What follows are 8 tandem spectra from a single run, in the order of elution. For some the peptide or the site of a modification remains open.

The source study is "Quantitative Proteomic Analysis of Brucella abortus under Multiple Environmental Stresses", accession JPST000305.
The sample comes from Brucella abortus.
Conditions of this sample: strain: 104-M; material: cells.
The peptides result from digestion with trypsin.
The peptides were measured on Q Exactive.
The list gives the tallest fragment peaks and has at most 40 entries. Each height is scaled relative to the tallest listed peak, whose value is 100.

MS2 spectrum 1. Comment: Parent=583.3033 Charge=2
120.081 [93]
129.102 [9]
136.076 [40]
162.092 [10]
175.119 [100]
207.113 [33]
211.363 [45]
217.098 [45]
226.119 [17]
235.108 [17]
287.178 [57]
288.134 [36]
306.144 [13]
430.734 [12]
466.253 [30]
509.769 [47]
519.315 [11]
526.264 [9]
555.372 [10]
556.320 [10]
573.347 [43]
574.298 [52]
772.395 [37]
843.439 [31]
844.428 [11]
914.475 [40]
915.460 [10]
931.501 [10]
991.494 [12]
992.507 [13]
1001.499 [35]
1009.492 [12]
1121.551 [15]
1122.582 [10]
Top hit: FSAATDEIRR
P(correct): 99%
Alternatives: none found
Calculated mass: 1164.5887 Da; Precursor mass error: +2.8 ppm
Fragment annotation:
immonium F	120.081
y1	175.119
a2	207.113
b2-H2O	217.098
b2	235.108
b3-H2O	288.134
b3	306.144
y7++	430.734
y8++	466.253
y9++	509.769
y4-NH3	556.320
y4	573.347
parent-H2O++	574.298
y6-NH3	772.395
y7-NH3	843.439
y8-NH3	914.475
y8	931.501
b9	991.494
y9-NH3	1001.499

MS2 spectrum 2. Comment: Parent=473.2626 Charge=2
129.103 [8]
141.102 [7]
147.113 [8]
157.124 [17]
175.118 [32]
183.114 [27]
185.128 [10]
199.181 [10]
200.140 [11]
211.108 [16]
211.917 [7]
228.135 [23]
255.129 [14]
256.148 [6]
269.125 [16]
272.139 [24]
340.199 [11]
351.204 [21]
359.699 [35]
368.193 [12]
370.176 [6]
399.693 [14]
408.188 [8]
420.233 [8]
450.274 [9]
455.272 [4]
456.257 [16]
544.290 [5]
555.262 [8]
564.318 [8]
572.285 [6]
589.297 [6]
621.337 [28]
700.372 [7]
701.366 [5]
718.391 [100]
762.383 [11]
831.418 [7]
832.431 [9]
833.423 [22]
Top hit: INPGNVGFK
P(correct): 99%
Alternatives: none found
Calculated mass: 944.5080 Da; Precursor mass error: +2.8 ppm
Fragment annotation:
y1-H2O	129.103
y1	147.113
a2	200.140
b2-NH3	211.108
b2	228.135
int NPG	269.125
y3	351.204
y7++	359.699
int PGNV	368.193
y4	450.274
y5	564.318
int PGNVGF	572.285
y6	621.337
y7-NH3	701.366
y7	718.391
y8	832.431

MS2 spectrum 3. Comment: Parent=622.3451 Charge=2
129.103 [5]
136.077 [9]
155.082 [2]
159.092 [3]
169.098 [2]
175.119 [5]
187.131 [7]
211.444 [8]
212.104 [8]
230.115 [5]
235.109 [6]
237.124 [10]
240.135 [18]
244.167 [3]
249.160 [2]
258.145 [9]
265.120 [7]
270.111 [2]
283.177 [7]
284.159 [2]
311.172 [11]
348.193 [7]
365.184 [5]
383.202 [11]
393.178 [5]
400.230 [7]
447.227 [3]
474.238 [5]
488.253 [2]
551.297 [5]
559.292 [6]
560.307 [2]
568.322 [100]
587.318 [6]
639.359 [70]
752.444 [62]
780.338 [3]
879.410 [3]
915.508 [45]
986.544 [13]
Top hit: SVAAAWNNLGLK
P(correct): 60%
Alternatives: another sequence or form (prob. 40%)
Fragment annotation:
y1-H2O	129.103
immonium W	159.092
b2-H2O	169.098
b3-H2O	240.135
b3	258.145
b4-H2O	311.172
y8	915.508
y9	986.544

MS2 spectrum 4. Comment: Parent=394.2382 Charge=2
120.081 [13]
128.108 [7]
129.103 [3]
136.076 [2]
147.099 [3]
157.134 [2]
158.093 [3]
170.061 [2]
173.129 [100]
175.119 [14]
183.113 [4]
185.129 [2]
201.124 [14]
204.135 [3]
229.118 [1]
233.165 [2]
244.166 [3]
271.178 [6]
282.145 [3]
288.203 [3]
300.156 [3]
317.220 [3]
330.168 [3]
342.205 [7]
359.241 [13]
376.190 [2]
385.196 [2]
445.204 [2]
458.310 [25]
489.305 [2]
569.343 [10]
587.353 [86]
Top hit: SIEVALR
P(correct): 99%
Alternatives: none found
Calculated mass: 786.4600 Da; Precursor mass error: +2.4 ppm
Fragment annotation:
int AL-CO	157.134
y1-NH3	158.093
a2	173.129
y1	175.119
b2-H2O	183.113
int AL	185.129
b2	201.124
int EV	229.118
y2-NH3	271.178
int EVA-H2O	282.145
y2	288.203
int EVA	300.156
b3	330.168
y6-NH3++	342.205
y3	359.241
y4	458.310
y5-H2O	569.343
y5	587.353

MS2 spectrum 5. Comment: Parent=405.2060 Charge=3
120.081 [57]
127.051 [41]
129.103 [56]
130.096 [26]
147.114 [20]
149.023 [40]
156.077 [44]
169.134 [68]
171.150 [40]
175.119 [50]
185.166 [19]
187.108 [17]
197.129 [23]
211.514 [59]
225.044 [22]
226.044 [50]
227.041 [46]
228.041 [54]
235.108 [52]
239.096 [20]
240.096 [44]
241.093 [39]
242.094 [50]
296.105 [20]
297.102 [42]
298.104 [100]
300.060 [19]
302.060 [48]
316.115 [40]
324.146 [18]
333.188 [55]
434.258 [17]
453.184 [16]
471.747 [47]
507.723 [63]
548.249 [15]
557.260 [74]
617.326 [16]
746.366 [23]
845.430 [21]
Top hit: GDVPVEHWFK
P(correct): 90%
Alternatives: none found
Calculated mass: 1212.5928 Da; Precursor mass error: +2.8 ppm
Fragment annotation:
immonium F	120.081
y1-H2O	129.103
y1	147.114
y7++	471.747
y4	617.326
y5	746.366
y6	845.430

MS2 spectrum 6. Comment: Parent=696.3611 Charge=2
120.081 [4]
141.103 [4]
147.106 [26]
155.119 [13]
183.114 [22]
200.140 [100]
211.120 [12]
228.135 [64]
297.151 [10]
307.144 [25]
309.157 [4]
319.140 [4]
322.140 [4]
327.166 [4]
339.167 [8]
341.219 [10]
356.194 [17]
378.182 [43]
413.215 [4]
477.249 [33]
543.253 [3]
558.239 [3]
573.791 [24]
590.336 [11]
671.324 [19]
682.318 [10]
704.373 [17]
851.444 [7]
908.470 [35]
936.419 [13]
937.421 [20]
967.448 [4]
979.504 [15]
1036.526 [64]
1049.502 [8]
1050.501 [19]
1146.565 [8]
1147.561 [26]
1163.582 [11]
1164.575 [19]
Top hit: NLQGAGFNIVAC[Carbamidomethyl]K
P(correct): 99%
Alternatives: none found
Calculated mass: 1390.7027 Da; Precursor mass error: +3.5 ppm
Fragment annotation:
immonium F	120.081
a2	200.140
b2	228.135
y2	307.144
int GFN	319.140
b3-NH3	339.167
b3	356.194
y3	378.182
b4	413.215
y4	477.249
y5	590.336
y6	704.373
y7	851.444
y8	908.470
y9	979.504
y10	1036.526
y11-NH3	1147.561
y11	1164.575

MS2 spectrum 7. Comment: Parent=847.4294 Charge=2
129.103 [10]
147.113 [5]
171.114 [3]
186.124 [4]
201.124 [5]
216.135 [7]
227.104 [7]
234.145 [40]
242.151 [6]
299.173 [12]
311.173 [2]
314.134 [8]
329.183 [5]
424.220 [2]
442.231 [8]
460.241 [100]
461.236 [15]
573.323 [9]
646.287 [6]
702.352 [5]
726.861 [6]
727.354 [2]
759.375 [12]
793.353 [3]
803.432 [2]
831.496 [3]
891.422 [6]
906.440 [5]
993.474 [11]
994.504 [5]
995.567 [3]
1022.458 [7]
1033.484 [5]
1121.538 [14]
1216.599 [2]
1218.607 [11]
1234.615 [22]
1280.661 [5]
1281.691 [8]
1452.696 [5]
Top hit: AGISFGKDDMVIPESK
P(correct): 99%
Alternatives: none found
Calculated mass: 1692.8393 Da; Precursor mass error: +2.9 ppm
Fragment annotation:
y1-H2O	129.103
y1	147.113
int GI	171.114
int GK	186.124
int IS	201.124
y2-H2O	216.135
int PE	227.104
y2	234.145
b3	242.151
b4-H2O	311.173
int PES	314.134
b4	329.183
y4-H2O	442.231
y4	460.241
y5	573.323
y13++	726.861
b8-NH3	759.375
y7	803.432
b9	891.422
b10	1022.458
y9	1033.484
b11	1121.538
b12-H2O	1216.599
y11	1218.607
b12	1234.615
y13	1452.696

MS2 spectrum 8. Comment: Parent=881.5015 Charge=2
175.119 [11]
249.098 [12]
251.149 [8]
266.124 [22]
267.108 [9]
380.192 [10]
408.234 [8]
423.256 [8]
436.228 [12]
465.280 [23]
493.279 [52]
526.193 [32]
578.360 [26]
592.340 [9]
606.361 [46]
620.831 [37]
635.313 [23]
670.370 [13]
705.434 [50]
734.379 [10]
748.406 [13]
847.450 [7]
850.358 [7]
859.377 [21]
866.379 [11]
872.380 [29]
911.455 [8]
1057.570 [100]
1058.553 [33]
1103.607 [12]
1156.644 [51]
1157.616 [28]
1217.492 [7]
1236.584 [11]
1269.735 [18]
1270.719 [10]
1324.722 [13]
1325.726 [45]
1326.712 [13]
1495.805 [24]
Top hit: LLEHIVPDSVHVLYK
P(correct): 90%
Alternatives: none found
Calculated mass: 1760.9825 Da; Precursor mass error: +3.4 ppm
Fragment annotation:
int EH-H2O	249.098
int HI	251.149
int EH	267.108
int LEH	380.192
y3	423.256
a4	465.280
b4	493.279
b5	606.361
b11++	620.831
int PDSVHV	635.313
b12++	670.370
b6	705.434
y9	1057.570
b10	1103.607
y10	1156.644
y11	1269.735